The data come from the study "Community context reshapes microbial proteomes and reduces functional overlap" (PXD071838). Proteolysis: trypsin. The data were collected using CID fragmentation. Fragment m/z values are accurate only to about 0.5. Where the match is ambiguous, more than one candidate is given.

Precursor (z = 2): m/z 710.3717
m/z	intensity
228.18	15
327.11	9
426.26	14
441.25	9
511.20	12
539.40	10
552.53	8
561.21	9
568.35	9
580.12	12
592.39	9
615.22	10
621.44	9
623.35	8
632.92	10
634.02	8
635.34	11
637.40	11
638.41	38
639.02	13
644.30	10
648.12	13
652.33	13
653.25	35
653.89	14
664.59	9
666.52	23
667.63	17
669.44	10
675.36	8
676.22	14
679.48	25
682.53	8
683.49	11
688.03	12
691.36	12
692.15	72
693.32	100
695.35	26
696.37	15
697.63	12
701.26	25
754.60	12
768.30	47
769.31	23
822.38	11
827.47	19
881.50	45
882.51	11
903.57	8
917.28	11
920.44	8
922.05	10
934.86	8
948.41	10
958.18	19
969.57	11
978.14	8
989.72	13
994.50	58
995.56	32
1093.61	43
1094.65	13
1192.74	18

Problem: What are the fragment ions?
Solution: y5 = 653.25, y6 = 768.30, y7 = 881.50, y7(2+) = 441.25, y8 = 994.50, y9 = 1093.61, y10 = 1192.74, y11(2+) = 653.89, b2 = 228.18, b3 = 327.11, b4 = 426.26, b5 = 539.40, b6 = 652.33, y5-H2O or b6-NH3 = 635.34, precursor-H2O(2+) = 701.26, y6 isotope = 769.31, y7 isotope = 882.51, y8 isotope = 995.56, y9 isotope = 1094.65

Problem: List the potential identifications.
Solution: INVVILDFDDEK (confidence 99%)

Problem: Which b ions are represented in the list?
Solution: b2, b3, b4, b5 and b6.

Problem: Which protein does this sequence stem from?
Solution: Small ribosomal subunit protein bS1 (SAMN05216354_2032, A0A1H5VTC1, Xylanibacter ruminicola), residues 263 to 274 (other genes whose proteins hold it: 6).

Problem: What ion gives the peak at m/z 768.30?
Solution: The signal at m/z 768.30 corresponds to y6, namely the last 6 residues (DFDDEK), charge 1+.

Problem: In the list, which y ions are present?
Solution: y5, y6, y7, y8, y9, y10 and y11.